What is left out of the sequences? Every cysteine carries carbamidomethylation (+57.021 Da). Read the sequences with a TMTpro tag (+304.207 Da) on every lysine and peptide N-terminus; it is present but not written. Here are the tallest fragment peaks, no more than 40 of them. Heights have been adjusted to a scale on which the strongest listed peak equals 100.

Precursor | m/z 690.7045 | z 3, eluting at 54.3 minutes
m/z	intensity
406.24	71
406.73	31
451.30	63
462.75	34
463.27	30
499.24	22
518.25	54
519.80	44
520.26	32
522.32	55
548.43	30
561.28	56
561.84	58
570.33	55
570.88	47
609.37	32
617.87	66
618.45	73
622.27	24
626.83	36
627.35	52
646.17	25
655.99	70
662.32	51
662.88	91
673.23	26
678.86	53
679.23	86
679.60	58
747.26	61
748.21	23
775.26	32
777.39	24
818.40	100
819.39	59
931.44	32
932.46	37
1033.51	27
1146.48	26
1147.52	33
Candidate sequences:
- GHLAQLNTIATQN[Deamidated]GGNR (confidence 0.75)
- GHLAQLNTIATQNGGN[Deamidated]R (confidence 0.15)
Protein match: Bifunctional protein (KY5_1314c, A0A291Q3Z8)
Position in protein: 640-656
Species: Streptomyces formicae
Peak labels (best match):
406.24	71	b5++
406.73	31	unassigned
451.30	63	unassigned
462.75	34	b6++
463.27	30	unassigned
499.24	22	b2
518.25	54	y5
519.80	44	b7++
520.26	32	unassigned
522.32	55	unassigned
548.43	30	unassigned
561.28	56	unassigned
561.84	58	unassigned
570.33	55	b8++ or y16+++
570.88	47	unassigned
609.37	32	unassigned
617.87	66	unassigned
618.45	73	unassigned
622.27	24	unassigned
626.83	36	unassigned
627.35	52	b9++
646.17	25	y6
655.99	70	unassigned
662.32	51	unassigned
662.88	91	b10++
673.23	26	unassigned
678.86	53	unassigned
679.23	86	unassigned
679.60	58	unassigned
747.26	61	y7
748.21	23	y7 13C
775.26	32	unassigned
777.39	24	b12++ or y15-H2O++
818.40	100	y8
819.39	59	y8 13C
931.44	32	y9
932.46	37	unassigned
1033.51	27	unassigned
1146.48	26	y11
1147.52	33	unassigned

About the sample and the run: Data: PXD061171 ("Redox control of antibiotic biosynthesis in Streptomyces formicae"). Species sampled: Streptomyces formicae. Experimental condition: material: whole-cell biomass; medium: SFM agar; time: 5 days growth. Proteolytic enzyme: trypsin. Acquisition details: instrument Orbitrap Eclipse, fragmentation CID. Expect fragment mass errors of up to 0.5 m/z.